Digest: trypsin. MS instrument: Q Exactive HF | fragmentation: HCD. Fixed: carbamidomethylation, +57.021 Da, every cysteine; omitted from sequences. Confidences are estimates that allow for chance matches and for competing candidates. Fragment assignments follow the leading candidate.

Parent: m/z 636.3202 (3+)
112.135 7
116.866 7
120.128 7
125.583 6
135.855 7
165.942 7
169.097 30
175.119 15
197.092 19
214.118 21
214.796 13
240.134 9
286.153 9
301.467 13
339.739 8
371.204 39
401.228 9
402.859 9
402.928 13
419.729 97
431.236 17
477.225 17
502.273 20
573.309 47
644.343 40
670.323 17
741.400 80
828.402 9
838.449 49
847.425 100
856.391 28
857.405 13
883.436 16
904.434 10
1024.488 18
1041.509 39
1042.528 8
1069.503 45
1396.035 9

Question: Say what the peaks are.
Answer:
  175.119 y(1) +R
  431.236 y(4) +GAQ
  502.273 y(5) +A
  573.309 y(6) +A
  644.343 y(7) +A
  741.400 y(8) +P
  371.204 y(8) 2+
  838.449 y(9) +P
  419.729 y(9) 2+
  847.425 y(17) 2+
  904.434 y(18) 2+ +N
  214.118 b(2) +VN
  883.436 b(8)
  1069.503 b(10) +GE
  286.153 y(2)-NH3
  197.092 b(2)-NH3
  1041.509 a(10)
  169.097 int PA
  240.134 int PAA
  401.228 int PFR

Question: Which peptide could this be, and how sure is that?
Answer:
1) VNPFRPGDGEPPAAAGAQR, probability 99%